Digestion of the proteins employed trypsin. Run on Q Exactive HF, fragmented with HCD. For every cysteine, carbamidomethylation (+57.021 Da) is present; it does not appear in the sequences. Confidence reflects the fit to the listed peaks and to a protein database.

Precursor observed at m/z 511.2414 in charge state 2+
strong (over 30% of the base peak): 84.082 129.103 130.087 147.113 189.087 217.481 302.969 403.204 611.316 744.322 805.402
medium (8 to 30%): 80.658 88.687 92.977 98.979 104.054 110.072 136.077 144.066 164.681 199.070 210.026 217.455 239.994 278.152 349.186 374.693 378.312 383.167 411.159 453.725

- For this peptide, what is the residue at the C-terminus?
  It is lysine (K).

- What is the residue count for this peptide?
  Number of residues: 9.

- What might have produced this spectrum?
  DTGHVYAMK
How sure: very high

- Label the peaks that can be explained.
    129.103 y1-H2O+
  147.113 y1+
  130.087 y1-NH3+
  403.204 y7++
  189.087 a2+
  744.322 b7+
  611.316 y5+
  805.402 y7+
  104.054 Imm-M
  278.152 y2+
  110.072 Imm-H
  374.693 y6++
  453.725 y8++
  411.159 b4+
  383.167 a4+
  136.077 Imm-Y
  349.186 y3+
  199.070 b2-H2O+

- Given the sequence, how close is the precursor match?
  Error -1.6 ppm vs. calculated m/z 511.2422.